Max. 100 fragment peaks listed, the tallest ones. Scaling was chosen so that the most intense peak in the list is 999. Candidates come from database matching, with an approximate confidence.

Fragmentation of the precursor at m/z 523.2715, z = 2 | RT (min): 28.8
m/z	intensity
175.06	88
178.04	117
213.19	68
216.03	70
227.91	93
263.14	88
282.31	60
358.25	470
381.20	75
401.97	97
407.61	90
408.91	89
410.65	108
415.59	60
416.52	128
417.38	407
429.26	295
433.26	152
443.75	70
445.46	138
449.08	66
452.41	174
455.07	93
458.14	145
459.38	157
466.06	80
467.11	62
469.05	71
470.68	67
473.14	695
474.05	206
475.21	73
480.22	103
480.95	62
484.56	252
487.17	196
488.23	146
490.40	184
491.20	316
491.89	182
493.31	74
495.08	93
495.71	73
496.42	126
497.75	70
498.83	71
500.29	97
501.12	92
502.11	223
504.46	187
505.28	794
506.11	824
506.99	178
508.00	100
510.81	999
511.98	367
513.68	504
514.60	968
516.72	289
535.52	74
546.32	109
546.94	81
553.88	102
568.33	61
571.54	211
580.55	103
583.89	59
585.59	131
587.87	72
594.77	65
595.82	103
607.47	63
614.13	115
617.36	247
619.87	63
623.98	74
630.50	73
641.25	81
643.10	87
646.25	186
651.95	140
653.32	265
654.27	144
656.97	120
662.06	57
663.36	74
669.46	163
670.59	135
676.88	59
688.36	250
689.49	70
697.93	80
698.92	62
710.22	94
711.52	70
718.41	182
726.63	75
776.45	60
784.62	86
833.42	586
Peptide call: VLDM(ox)AAAPGGK (firm)
Theoretical neutral mass: 1044.5274 Da; Error: +1.0 ppm; Matched intensity: 22%; Backbone bonds with an ion: 5 of 10; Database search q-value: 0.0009; Source protein: Nucleolar protein, putative (Tb04.30O21.90, Q583H8); Location: 260-270; Species: Trypanosoma brucei; Measured neutral mass: 1044.528 Da
Fragment matches: 213.19 (b(2)); 358.25 (y(4)); 417.38 (y(9)²⁺); 429.26 (y(5)); 500.29 (y(6)); 514.60 (precursor-H2O²⁺); 546.32 (b(5)); 617.36 (b(6)); 688.36 (b(7)); 689.49 (b(7) 13C); 718.41 (y(8)); 833.42 (y(9))

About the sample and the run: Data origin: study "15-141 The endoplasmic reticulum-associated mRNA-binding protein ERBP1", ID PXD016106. Organism(s): Trypanosoma brucei. Recorded for this sample: material: bloodstream-form cells, affinity-purified protein complexes; extract: tandem affinity purification eluate. Peptides were produced with trypsin as the protease. Note that the data were acquired on LTQ Orbitrap with CID fragmentation. Fragments were measured at unit resolution, so match them within 0.5 m/z.